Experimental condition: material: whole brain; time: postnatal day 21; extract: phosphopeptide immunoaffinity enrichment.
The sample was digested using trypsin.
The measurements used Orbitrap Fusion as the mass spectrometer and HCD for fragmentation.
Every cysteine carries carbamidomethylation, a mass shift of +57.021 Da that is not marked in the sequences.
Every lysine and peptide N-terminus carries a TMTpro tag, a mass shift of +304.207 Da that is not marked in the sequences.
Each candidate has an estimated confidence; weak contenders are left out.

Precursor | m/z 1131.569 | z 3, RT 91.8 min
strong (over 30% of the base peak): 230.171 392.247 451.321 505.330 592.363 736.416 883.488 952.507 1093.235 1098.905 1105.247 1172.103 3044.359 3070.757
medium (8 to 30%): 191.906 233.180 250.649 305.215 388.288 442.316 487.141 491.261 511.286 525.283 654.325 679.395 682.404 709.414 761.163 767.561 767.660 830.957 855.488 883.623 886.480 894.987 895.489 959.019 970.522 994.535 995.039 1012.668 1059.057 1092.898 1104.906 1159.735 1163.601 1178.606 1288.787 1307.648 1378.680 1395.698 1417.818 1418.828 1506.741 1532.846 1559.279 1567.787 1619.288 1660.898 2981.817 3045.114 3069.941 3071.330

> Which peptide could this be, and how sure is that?
SLSSGFS[+79.9663]PEEAQQQDEEFEKK (confidence 99%)

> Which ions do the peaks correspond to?
451.321 (y1+), 883.623 (y2+), 442.316 (y2++), 1012.668 (y3+), 1159.735 (y4+), 1288.787 (y5+), 1417.818 (y6+), 709.414 (y6++), 1532.846 (y7+), 1660.898 (y8+), 830.957 (y8++), 894.987 (y9++), 959.019 (y10++), 994.535 (y11++), 1059.057 (y12++), 1172.103 (y14++), 392.247 (b1+), 505.330 (b2+), 592.363 (b3+), 679.395 (b4+), 736.416 (b5+), 883.488 (b6+), 886.480 (y9-NH3++), 1163.601 (y14-NH3++), 1395.698 (y19-H3PO4++), 952.507 (b7-H3PO4+), 1178.606 (b9-H3PO4+), 1307.648 (b10-H3PO4+), 1378.680 (b11-H3PO4+), 1506.741 (b12-H3PO4+), 855.488 (a6+), 1098.905 (parent-H3PO4+++), 305.215 (tag ion), 895.489 (y9++ M+1), 995.039 (y11++ M+1), 1418.828 (y6+ M+1)

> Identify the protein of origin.
182 kDa tankyrase-1-binding protein (Tnks1bp1, P58871), residues 974 to 994.

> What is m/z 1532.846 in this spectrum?
m/z 1532.846 is due to y7+, that is, the last 7 residues (DEEFEKK), charge 1+.